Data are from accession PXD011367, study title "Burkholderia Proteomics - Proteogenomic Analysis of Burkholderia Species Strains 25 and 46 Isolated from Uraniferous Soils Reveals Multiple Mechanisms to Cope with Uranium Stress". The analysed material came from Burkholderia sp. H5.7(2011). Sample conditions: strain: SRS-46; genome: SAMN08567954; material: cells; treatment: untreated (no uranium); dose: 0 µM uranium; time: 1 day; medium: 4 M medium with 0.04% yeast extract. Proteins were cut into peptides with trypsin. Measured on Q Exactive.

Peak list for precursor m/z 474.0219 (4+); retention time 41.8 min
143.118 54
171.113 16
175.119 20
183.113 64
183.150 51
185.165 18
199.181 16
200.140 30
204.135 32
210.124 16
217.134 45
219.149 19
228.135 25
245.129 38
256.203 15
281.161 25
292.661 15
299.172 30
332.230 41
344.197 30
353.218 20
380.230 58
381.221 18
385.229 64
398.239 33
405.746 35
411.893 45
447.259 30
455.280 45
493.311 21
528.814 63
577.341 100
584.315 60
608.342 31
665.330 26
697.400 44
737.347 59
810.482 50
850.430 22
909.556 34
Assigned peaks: 332.230 -> y(2) +K[+57.0215]K, 447.259 -> y(3) +D, 584.315 -> y(4) +H, 292.661 -> y(4)(2+), 697.400 -> y(5) +L, 810.482 -> y(6) +L, 405.746 -> y(6)(2+), 909.556 -> y(7) +V, 455.280 -> y(7)(2+), 528.814 -> y(8)(2+) +F, 577.341 -> y(9)(2+) +P, 385.229 -> y(9)(3+), 228.135 -> b(2) +QV, 299.172 -> b(3) +A, 398.239 -> b(4) +V, 210.124 -> b(2)-H2O, 281.161 -> b(3)-H2O, 380.230 -> b(4)-H2O, 493.311 -> b(5)-H2O, 608.342 -> b(6)-H2O, 200.140 -> a(2), 143.118 -> int. VA-CO, 171.113 -> int. VA, 217.134 -> int. PF-CO, 245.129 -> int. PF, 344.197 -> int. PFV
Possible peptides:
1. QVAVLDNPFVLLHDK[+57.0215]K 35%
2. QVAVLDNPFVLLHDKK[+57.0215] 30%
3. QVAVLDNPFVLLHD[+57.0215]KK 10%
4. something unlisted 25%
Observed mass: 1892.058 Da